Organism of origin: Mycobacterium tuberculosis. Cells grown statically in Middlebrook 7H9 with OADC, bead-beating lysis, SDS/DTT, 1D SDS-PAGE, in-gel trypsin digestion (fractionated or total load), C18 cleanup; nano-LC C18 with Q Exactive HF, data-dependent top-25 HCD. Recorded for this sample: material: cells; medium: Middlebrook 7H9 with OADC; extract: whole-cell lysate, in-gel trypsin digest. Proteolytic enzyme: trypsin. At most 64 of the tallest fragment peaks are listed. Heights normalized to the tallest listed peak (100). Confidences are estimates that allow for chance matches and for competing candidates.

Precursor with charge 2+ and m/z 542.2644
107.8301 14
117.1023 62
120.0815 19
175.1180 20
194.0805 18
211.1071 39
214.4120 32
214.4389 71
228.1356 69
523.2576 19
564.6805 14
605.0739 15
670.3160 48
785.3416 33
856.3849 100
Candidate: VQADFANYR
Estimated probability: 90%
Mods: none | Monoisotopic mass: 1082.5145 Da | Error: -0.2 ppm | Backbone bonds with an ion: 3 of 8 | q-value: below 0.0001 | From protein: Protein GrpE (grpE, P9WMT5) | Protein positions: 65-73 | Protein's organism: Mycobacterium tuberculosis | Residues whose order the peaks leave open: V1-Q2, A3-F5, A6-Y8
Peak annotations: 120.0815 is immonium F | 175.1180 is y(1) | 211.1071 is b(2)-NH3 | 228.1356 is b(2) | 523.2576 is y(4) | 856.3849 is y(7)